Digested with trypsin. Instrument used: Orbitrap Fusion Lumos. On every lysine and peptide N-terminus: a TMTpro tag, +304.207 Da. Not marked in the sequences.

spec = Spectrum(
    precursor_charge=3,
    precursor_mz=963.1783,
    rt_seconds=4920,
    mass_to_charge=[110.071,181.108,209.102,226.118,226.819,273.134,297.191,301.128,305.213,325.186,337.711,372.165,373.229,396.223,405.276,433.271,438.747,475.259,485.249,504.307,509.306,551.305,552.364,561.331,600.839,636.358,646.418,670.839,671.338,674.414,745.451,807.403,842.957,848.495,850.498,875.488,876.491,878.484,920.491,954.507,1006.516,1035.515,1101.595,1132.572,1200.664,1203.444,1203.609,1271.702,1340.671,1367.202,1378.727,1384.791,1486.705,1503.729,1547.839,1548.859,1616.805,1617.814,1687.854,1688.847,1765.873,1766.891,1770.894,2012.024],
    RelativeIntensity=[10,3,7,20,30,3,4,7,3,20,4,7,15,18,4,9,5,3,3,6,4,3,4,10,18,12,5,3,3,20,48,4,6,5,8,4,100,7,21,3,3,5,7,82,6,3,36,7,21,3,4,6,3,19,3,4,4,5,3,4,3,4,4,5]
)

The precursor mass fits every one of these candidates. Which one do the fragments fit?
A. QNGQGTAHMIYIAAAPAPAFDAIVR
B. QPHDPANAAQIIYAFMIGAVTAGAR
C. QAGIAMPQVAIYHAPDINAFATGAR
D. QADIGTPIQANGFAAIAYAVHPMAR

C, namely QAGIAMPQVAIYHAPDINAFATGAR.

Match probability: 99%
Labelled peaks:
110.071: immonium H
181.108: int(HA-CO)
209.102: int(HA)
226.118: int(PQ)
273.134: int(YH-CO)
301.128: int(YH)
305.213: intact tag
325.186: int(PQV)
372.165: int(YHA)
396.223: int(PQVA)
405.276: a1
433.271: b1
475.259: y5
485.249: int(AIYH)
504.307: b2
509.306: int(PQVAI)
561.331: b3
646.418: a4
670.839: y13++
671.338: y13++ isotope
674.414: b4
745.451: b5
807.403: y8
842.957: b13++
848.495: a6
876.491: b6
878.484: b14++
920.491: y9
1006.516: y19++
1035.515: y10
1101.595: b8
1132.572: y11
1200.664: b9
1203.609: y12
1271.702: b10
1340.671: y13
1384.791: b11
1486.705: y14-NH3
1503.729: y14
1547.839: b12
1616.805: y15
1617.814: y15 isotope
1687.854: y16
1688.847: y16 isotope
2012.024: y19